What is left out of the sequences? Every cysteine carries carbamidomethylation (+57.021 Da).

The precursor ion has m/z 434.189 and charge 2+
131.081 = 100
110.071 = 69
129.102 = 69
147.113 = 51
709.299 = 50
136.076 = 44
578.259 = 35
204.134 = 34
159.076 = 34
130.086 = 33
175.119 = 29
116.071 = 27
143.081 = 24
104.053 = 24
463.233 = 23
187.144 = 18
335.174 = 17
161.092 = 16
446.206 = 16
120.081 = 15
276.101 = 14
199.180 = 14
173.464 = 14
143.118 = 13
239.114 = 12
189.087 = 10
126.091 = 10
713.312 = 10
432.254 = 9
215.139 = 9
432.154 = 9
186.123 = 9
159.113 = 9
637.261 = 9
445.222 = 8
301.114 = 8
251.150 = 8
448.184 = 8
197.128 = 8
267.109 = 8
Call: SAMDQGMK
Confidence in the match: 99%
Modified residues: none; Calculated monoisotopic mass: 866.3626 Da; Precursor neutral mass: 866.363 Da; Residues the ladder does not order: S1-A2, G6-M7
Explained peaks:
m/z 147.113: y1
m/z 335.174: y3
m/z 463.233: y4
m/z 578.259: y5
m/z 709.299: y6
m/z 159.076: b2
m/z 129.102: y1-18
m/z 130.086: y1-17
m/z 445.222: y4-18
m/z 446.206: y4-17
m/z 131.081: a2
m/z 301.114: internal DQG
m/z 432.154: internal MDQG
m/z 104.053: imm. M

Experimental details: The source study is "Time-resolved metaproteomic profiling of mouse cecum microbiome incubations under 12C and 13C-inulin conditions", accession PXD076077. Mouse cecal microbial communities were incubated anaerobically in diluted medium with inulin, either unlabeled or uniformly 13C-labeled, to trace substrate assimilation into proteins by proteomic stable isotope probing. Samples were taken over a 24-hour time course (0–24 h) with biological replicates and analysed by label-free metaproteomics. Digestion enzyme: trypsin. Measured on Orbitrap Fusion (HCD).